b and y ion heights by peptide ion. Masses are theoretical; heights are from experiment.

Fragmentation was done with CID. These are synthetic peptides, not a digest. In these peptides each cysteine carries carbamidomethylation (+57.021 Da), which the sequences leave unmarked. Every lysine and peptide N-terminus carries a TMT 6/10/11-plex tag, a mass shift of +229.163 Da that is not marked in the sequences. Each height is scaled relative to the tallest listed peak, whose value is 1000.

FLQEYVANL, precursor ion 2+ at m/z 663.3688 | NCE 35
246.1448=240 y(2), 317.1819=280 y(3), 416.2504=120 y(4), 490.3227=40 b(2),
579.3137=80 y(5), 618.3813=120 b(3), 747.4238=360 b(4), 910.4872=960 b(5),
1009.5556=1000 b(6), 1080.5928=800 b(7)

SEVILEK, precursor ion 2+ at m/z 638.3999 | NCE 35
317.2022=170 b(1), 376.2757=730 y(1), 446.2448=1000 b(2), 505.3183=530 y(2),
545.3132=950 b(3), 618.4024=940 y(3), 658.3973=850 b(4), 731.4865=1000 y(4),
771.4814=640 b(5), 830.5549=750 y(5), 900.5240=740 b(6), 959.5975=300 y(6)

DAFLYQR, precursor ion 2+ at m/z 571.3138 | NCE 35
175.1190=150 y(1), 303.1775=40 y(2), 345.1971=460 b(1), 416.2343=170 b(2),
466.2408=100 y(3), 563.3027=470 b(3), 579.3250=70 y(4), 676.3867=1000 b(4),
726.3933=170 y(5), 797.4304=590 y(6), 839.4501=570 b(5), 967.5087=340 b(6)

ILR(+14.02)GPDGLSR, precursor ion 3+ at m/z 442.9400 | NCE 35
131.5791=20 y(2)^2+, 175.1190=80 y(1), 262.1510=30 y(2), 313.7312=310 b(3)^2+,
322.6718=110 y(6)^2+, 342.2419=120 b(4)^2+, 343.2543=160 b(1), 351.1825=50 y(7)^2+,
375.2350=50 y(3), 390.7683=70 b(5)^2+, 432.2565=1000 y(4), 436.2408=20 y(8)^2+,
448.2818=270 b(6)^2+, 456.3383=140 b(2), 476.7925=140 b(7)^2+, 492.7829=60 y(9)^2+,
533.3345=280 b(8)^2+, 547.2834=100 y(5), 576.8505=400 b(9)^2+, 626.4551=40 b(3),
644.3362=150 y(6), 683.4766=20 b(4), 701.3577=150 y(7)